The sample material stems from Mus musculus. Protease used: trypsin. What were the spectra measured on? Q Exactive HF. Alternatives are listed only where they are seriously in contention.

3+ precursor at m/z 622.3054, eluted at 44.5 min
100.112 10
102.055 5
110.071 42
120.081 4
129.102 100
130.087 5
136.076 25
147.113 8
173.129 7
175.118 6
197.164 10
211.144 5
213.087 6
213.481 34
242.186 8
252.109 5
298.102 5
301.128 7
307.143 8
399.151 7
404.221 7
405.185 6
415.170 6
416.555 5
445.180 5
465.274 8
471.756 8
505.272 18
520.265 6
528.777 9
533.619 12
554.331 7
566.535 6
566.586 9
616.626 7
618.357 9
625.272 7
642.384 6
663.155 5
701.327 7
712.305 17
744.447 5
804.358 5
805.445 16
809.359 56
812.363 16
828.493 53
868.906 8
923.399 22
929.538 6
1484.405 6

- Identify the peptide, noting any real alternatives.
  1. KLTALDYHNPSGFNC[+57.0215]K (confident)

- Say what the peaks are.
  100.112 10 none
102.055 5 none
110.071 42 imm(H)
120.081 4 imm(F)
129.102 100 y1-H2O
130.087 5 y1-NH3
136.076 25 imm(Y)
147.113 8 y1
173.129 7 none
175.118 6 none
197.164 10 none
211.144 5 none
213.087 6 none
213.481 34 none
242.186 8 b2
252.109 5 int(HN)
298.102 5 none
301.128 7 int(YH)
307.143 8 y2
399.151 7 none
404.221 7 none
405.185 6 y7^2+
415.170 6 int(YHN)
416.555 5 none
445.180 5 none
465.274 8 none
471.756 8 b8^2+
505.272 18 none
520.265 6 b9-NH3^2+
528.777 9 b9^2+
533.619 12 none
554.331 7 none
566.535 6 none
566.586 9 none
616.626 7 precursor-NH3^3+
618.357 9 none
625.272 7 y5
642.384 6 b6
663.155 5 none
701.327 7 none
712.305 17 y6
744.447 5 none
804.358 5 none
805.445 16 b7
809.359 56 y7
812.363 16 y14^2+
828.493 53 none
868.906 8 y15^2+
923.399 22 y8
929.538 6 none
1484.405 6 none
Likely co-fragmented peptide: EGETPLLTASAR (2+), giving 175.118 = y1 | 505.272 = y5 | 618.357 = y6 | 828.493 = y8 | 929.538 = y9